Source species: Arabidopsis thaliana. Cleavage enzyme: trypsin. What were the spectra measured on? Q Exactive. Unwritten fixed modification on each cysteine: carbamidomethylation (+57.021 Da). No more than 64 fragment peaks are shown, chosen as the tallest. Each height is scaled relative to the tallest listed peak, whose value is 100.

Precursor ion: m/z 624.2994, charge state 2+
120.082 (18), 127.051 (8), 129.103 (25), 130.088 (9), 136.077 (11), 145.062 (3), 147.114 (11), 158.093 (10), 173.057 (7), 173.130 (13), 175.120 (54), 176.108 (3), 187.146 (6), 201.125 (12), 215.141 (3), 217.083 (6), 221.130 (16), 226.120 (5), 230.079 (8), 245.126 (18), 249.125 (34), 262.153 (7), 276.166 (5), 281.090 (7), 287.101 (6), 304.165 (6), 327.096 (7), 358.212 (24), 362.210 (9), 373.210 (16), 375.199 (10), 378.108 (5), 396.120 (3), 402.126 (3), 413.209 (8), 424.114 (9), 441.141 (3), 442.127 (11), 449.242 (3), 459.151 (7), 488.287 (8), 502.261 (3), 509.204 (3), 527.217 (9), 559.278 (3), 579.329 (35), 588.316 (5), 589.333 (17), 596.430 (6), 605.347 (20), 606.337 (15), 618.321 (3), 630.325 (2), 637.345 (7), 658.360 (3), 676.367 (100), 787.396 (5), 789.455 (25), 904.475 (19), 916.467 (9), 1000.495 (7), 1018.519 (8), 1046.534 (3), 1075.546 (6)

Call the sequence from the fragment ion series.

The 2+ precursor at m/z 624.2994 corresponds to a neutral mass of 1246.584 Da.

With water plus a proton (19.018) as the starting point, the y ladder from the C-terminus reads:
y1 175.120: +156.102 = R
y2 304.165: +129.045 = E
y3 375.199: +71.034 = A
y4 488.287: +113.088 = L/I
y5 589.333: +101.046 = T
y6 676.367: +87.034 = S
y7 789.455: +113.088 = L/I
y8 904.475: +115.020 = D
y9 1018.519: +114.044 = N
y10 1075.546: +57.027 = G
Going from the last y ion to the whole peptide (MH+): 172.05 = a gap (could be D + G, in either order)

b series from the N-terminal end, starting value H+ (1.007):
b2 173.057: +172.050 = a gap (could be D + G, in either order)
b3 230.079: +57.022 = G
b5 459.151: +229.072 = a gap (could be D + N, in either order)

These steps get as far as [172.050]GNDLSTLAER, leaving the gaps open. Leu and Ile weigh the same, so both are written L.

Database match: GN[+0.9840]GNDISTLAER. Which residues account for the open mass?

The gap of 172.050 is GN[+0.9840], calculated 172.048.
Total: 1246.579 Da calculated, 1246.584 Da from the precursor.

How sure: 98%
Fragment annotation:
- 145.062: a2
- 158.093: y1-NH3
- 173.057: b2
- 173.130: int(IS-CO)
- 175.120: y1
- 187.146: int(TL-CO)
- 201.125: int(IS)
- 215.141: int(TL)
- 230.079: b3
- 287.101: int(N[+0.9840]GN)
- 304.165: y2
- 327.096: b4-NH3
- 373.210: int(STLA)
- 375.199: y3
- 402.126: int(N[+0.9840]GND)
- 441.141: b5-H2O
- 442.127: b5-NH3
- 459.151: b5
- 488.287: y4
- 589.333: y5
- 658.360: y6-H2O
- 676.367: y6
- 789.455: y7
- 904.475: y8
- 1018.519: y9
- 1075.546: y10